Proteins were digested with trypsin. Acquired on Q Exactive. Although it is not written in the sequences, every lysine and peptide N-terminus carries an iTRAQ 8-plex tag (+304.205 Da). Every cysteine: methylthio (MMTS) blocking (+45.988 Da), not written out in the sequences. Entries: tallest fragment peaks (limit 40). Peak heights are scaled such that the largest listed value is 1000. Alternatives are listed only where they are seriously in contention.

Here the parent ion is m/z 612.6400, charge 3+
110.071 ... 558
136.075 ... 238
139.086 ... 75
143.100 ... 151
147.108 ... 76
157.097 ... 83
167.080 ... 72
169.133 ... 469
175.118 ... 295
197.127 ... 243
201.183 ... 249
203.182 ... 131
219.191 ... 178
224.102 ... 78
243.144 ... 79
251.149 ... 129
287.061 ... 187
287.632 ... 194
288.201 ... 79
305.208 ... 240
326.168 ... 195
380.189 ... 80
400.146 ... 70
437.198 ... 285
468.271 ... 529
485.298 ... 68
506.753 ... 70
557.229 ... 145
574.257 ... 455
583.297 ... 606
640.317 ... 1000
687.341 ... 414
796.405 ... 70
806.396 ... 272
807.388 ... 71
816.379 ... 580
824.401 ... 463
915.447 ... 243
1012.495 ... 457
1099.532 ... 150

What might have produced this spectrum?
YDGPSPVEIHCIR
Chance of being right: 99%
Could also be: nothing close

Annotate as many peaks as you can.
110.071 -> H immonium, 136.075 -> Y immonium, 169.133 -> int(PV-CO), 175.118 -> y1, 197.127 -> int(PV), 251.149 -> int(IH), 287.061 -> int(HC), 287.632 -> y4++, 288.201 -> y2, 305.208 -> tag ion, 326.168 -> int(PVE), 380.189 -> int(EIH), 400.146 -> int(IHC), 437.198 -> y3, 468.271 -> b1, 506.753 -> y8++, 557.229 -> y4-NH3, 574.257 -> y4, 583.297 -> b2, 640.317 -> b3, 687.341 -> y5, 796.405 -> a5, 806.396 -> b5-H2O, 816.379 -> y6, 824.401 -> b5, 915.447 -> y7, 1012.495 -> y8, 1099.532 -> y9

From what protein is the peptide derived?
Apple domain-containing protein (T4E_2164, A0A0V0Y6W4), residues 726 to 738; the same sequence is also encoded elsewhere (other genes: 3).

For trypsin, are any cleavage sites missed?
The peptide contains none.

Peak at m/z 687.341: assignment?
The ion y5 accounts for m/z 687.341: the last 5 residues (IHCIR), charge 1+.

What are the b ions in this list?
b1, b2, b3 and b5.